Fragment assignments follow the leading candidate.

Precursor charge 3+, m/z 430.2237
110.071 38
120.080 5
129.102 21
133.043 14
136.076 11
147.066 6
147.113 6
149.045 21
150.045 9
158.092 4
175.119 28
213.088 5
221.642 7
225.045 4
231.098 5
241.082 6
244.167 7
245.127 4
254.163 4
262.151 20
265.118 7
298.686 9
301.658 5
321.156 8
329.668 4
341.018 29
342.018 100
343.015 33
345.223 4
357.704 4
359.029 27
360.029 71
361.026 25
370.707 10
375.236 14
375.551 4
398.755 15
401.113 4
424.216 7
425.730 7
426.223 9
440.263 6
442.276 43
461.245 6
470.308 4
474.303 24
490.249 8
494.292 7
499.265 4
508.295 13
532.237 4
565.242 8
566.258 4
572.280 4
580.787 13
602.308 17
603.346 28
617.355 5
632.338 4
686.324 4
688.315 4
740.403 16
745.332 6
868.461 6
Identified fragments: [(110.071, "immonium H"), (136.076, "immonium Y"), (158.092, "y1-NH3+"), (175.119, "y1+"), (245.127, "y2-NH3+"), (262.151, "y2+"), (370.707, "y6++"), (375.236, "y3+"), (425.730, "y7-H2O++"), (426.223, "y7-NH3++"), (474.303, "y4+"), (490.249, "y8-H2O++"), (532.237, "b4-NH3+"), (572.280, "y9-NH3++"), (580.787, "y9++"), (603.346, "y5+"), (686.324, "b5+"), (740.403, "y6+"), (868.461, "y7+")]
Putative IDs:
#1 KYEQHEVLSR, 99%
Error: -6.1 ppm; Intensity explained: 29%; Backbone bonds with an ion: 8 of 9; Source protein: Drebrin-like protein (DBNL, A6H7G2); Protein positions: 236-245; Species: Bos taurus; Order taken from the database: Y2-E3

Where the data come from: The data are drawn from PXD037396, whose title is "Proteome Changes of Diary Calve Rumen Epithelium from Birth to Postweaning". Sample species: Bos taurus. Sample details: strain: Holstein; material: rumen epithelium. The enzyme used for digestion was trypsin. Run on Q Exactive HF, fragmented with HCD.